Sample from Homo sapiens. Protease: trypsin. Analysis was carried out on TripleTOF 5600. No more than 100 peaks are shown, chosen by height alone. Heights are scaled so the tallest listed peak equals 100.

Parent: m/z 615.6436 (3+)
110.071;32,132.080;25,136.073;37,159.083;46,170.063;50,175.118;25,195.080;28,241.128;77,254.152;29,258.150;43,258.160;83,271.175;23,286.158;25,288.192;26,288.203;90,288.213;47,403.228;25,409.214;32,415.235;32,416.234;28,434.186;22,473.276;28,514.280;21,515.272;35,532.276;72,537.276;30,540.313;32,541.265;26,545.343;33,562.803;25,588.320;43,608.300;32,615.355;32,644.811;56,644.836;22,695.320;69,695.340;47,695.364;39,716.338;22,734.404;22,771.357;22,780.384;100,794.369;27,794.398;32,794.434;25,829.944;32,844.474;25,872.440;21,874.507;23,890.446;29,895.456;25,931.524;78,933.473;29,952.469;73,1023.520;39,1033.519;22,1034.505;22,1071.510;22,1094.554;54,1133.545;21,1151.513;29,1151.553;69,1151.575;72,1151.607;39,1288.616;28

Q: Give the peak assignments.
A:
m/z 175.118: y1
m/z 288.203: y2
m/z 403.228: y3
m/z 532.276: y4
m/z 695.340: y5
m/z 794.398: y6
m/z 895.456: y7
m/z 952.469: y8
m/z 1023.520: y9
m/z 1094.554: y10
m/z 1151.575: y11
m/z 1288.616: y12
m/z 644.811: y12(2+)
m/z 780.384: y15(2+)
m/z 829.944: y16(2+)
m/z 286.158: b2
m/z 271.175: y2-NH3
m/z 1133.545: y11-H2O
m/z 1033.519: b11-H2O
m/z 258.160: a2
m/z 110.071: H immonium
m/z 136.073: Y immonium

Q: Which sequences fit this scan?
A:
- WVGTIHGAAGTVYEDLR - 99%

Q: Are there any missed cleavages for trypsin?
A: No missed sites.

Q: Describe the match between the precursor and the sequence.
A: m/z (calc) = 615.6478; error = -6.9 ppm.

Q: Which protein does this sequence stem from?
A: Ubiquitin-conjugating enzyme E2 C (UBE2C, O00762), residues 62 to 78.

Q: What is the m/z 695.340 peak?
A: The peak at m/z 695.340 comes from y5, that is, the last 5 residues (YEDLR), charge 1+.